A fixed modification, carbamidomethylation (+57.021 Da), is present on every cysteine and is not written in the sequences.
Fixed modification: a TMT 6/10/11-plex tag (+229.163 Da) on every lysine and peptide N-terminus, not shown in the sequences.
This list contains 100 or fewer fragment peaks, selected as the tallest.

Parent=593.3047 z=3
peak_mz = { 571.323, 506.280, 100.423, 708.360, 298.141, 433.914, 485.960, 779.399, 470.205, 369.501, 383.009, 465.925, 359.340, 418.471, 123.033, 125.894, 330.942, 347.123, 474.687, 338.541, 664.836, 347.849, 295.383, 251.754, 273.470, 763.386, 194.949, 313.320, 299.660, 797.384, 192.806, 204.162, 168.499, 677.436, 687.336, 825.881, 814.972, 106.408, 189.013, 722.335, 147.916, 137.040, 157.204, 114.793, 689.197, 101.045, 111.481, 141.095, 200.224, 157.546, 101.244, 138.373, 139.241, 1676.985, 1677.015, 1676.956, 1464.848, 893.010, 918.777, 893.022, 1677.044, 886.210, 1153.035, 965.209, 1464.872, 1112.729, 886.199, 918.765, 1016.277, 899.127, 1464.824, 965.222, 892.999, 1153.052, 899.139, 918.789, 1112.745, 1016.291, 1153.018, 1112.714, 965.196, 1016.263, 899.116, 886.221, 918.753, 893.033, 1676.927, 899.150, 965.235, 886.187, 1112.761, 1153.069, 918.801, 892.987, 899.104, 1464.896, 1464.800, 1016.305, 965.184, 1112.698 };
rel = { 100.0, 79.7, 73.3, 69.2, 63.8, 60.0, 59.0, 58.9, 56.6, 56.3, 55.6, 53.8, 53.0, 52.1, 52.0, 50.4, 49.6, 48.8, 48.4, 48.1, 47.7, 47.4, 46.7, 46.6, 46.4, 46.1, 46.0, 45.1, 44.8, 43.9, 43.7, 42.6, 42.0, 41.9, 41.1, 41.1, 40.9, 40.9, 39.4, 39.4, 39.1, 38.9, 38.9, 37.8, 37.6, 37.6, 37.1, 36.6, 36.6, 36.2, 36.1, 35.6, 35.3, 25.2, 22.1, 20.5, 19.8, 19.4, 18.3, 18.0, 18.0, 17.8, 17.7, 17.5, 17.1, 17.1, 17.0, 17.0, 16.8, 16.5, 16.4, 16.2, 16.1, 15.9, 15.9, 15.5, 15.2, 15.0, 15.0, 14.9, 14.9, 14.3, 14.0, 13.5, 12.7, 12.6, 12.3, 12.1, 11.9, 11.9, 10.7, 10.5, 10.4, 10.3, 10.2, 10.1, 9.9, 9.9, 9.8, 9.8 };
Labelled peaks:
571.323 → y5
506.280 → b2 +FE
708.360 → b4 +MA
779.399 → b5 +A
Proposed peptide: FEMAAVDVDPEAVR
Match confidence: 0.90
Mods: only the fixed ones | Formula: C75[13C]4H125N18[15N]O25S | Explained intensity: 9% | Protein's organism: Mytilus galloprovincialis | Neutral mass: 1776.892 Da

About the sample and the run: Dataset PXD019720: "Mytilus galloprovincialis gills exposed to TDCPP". This sample is of Mytilus galloprovincialis origin. Mediterranean mussels were exposed for 7 and 28 days to seawater (control), an acetone solvent control, or 10 µg/L of the flame retardant TDCPP, and their gill proteomes were compared. Gill protein pools from the six treatments were labelled with TMT 6-plex, with one pool per treatment in each of three multiplexed experiments. Each experiment was split into eight high-pH reversed-phase fractions. The sample: run type: fraction series; material: gills; mixed conditions: control, solvent control (acetone) and TDCPP 10 µg/L at 7 and 28 days; extract: high pH reversed-phase peptide fraction; fraction: fraction 2. Peptides were produced with trypsin as the protease. Data acquired on LTQ Orbitrap Elite.